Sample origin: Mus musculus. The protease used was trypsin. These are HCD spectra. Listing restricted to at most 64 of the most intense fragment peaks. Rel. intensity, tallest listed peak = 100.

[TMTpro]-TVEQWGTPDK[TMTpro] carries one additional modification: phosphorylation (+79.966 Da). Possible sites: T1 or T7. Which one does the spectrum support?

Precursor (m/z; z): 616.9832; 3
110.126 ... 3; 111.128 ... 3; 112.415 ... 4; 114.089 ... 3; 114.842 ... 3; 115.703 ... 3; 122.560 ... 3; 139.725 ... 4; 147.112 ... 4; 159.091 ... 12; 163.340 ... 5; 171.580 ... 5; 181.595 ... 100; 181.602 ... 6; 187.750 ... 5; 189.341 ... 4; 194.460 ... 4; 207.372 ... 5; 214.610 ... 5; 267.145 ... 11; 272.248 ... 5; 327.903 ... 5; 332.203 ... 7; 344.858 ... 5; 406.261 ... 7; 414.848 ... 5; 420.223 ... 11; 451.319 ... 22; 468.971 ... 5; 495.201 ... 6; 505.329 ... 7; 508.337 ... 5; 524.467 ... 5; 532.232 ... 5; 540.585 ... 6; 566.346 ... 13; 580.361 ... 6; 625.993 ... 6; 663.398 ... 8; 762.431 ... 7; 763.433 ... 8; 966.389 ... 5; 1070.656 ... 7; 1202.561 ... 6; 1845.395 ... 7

It is on T7, making the peptide [TMTpro]-TVEQWGT[Phospho]PDK[TMTpro]. The modification must be on T7, not on T1, to fit b1 at 406.261, b2 at 505.329 and b4 at 762.431.

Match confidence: 99%
Matched peaks: y1 = 451.319 | y2 = 566.346 | y3 = 663.398 | y3²⁺ = 332.203 | b1 = 406.261 | b2 = 505.329 | b4 = 762.431 | imm W = 159.091